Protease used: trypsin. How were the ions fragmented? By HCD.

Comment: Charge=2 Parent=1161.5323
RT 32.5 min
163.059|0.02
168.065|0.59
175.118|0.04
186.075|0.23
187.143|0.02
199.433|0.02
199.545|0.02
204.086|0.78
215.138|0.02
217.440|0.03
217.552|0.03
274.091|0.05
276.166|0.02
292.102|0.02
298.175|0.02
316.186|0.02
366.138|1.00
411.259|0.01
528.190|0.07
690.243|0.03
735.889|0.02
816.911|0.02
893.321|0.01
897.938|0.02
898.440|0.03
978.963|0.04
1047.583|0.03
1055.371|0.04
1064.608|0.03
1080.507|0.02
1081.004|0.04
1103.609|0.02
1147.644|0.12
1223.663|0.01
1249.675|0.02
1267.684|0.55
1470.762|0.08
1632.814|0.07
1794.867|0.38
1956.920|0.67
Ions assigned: 168.065 [oxonium HexNAc-2H2O], 175.118 [y1], 186.075 [oxonium HexNAc-H2O], 187.143 [a2], 204.086 [oxonium HexNAc], 215.138 [b2], 276.166 [y2], 298.175 [b3-H2O], 316.186 [b3], 366.138 [oxonium HexHexNAc], 411.259 [b4-H2O], 528.190 [oxonium Hex2HexNAc], 735.889 [Y2^2], 816.911 [Y3^2], 897.938 [Y4^2], 898.440 [Y4^2 13C], 978.963 [Y5^2], 1064.608 [Y0], 1267.684 [Y1], 1470.762 [Y2], 1632.814 [Y3], 1794.867 [Y4], 1956.920 [Y5]
Assignment: TLTLFNVTR carrying about 1257 Da of N-glycan of unsettled composition
Confidence in the match: very likely
Not ruled out: none